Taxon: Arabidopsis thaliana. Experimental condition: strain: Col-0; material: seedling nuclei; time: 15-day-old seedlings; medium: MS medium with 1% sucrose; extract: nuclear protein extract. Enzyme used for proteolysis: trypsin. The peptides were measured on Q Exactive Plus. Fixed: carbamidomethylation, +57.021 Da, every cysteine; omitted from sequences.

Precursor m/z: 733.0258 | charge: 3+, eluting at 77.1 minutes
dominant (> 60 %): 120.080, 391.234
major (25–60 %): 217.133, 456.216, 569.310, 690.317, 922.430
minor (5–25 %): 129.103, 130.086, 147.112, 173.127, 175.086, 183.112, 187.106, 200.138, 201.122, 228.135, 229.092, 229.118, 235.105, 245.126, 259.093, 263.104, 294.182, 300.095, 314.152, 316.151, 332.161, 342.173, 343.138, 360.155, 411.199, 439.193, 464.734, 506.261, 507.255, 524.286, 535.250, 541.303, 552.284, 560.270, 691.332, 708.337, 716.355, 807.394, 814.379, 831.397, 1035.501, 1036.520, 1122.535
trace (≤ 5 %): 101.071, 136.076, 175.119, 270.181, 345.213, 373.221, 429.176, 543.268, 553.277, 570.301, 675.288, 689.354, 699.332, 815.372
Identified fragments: {"120.080": "immonium F", "391.234": "y3+", "690.317": "y5-H2O+", "217.133": "PF-CO internal", "922.430": "y7+", "456.216": "b4+", "569.310": "b5+", "831.397": "b7+", "147.112": "y1+", "245.126": "PF internal", "173.127": "SL-CO internal", "1122.535": "y9+", "201.122": "SL internal", "342.173": "b3+", "807.394": "y6+", "506.261": "y4+", "129.103": "y1-H2O+", "229.092": "NN internal", "708.337": "y5+", "439.193": "b4-NH3+", "560.270": "PFSLD internal", "228.135": "b2+", "314.152": "PFS-H2O internal", "1035.501": "y8+", "316.151": "SLD internal", "263.104": "FD internal", "332.161": "PFS internal", "343.138": "NNN internal", "552.284": "b5-NH3+", "814.379": "b7-NH3+", "294.182": "y2+", "360.155": "FDP internal", "130.086": "y1-NH3+", "229.118": "LD internal", "200.138": "a2+", "235.105": "FS internal", "183.112": "SL-H2O internal", "373.221": "y3-H2O+", "699.332": "b6-NH3+"}
Proposed peptide: INNNIFDPFSLDVW[Oxidation]DPFK
Confidence: fairly confident, 90%
Mods: oxidation on W14; Formula: C104H145N23O30; Matched intensity: 84%; Backbone bonds with an ion: 14 of 17; Precursor neutral mass: 2196.056 Da; Order not fixed by the main ion series: I1-N2, F6-D7, P8-F9